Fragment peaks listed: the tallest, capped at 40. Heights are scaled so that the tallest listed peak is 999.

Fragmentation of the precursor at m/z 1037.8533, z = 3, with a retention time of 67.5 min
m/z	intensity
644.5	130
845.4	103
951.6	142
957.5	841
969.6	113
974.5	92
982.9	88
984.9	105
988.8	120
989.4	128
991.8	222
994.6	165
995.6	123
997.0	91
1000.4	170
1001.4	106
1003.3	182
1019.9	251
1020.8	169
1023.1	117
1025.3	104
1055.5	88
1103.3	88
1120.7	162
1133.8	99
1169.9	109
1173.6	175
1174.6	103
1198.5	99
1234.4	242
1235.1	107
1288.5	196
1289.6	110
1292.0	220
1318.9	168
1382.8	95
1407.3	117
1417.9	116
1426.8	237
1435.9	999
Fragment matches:
mz,ion
1173.6,y10
1133.8,b21++
1417.9,b13 or y12
1174.6,y10 iso1
Potential peptides: {"YAMGKLSMLVLLPSCSEDNVNSLQELEK": "low"}

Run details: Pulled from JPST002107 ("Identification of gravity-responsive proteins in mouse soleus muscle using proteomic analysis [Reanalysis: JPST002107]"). Species of origin: Mus musculus. Cleavage enzyme: trypsin. Instrument used: LTQ Orbitrap Elite. Fragmentation used: CID. The fragment scans are low resolution (about ±0.5 m/z).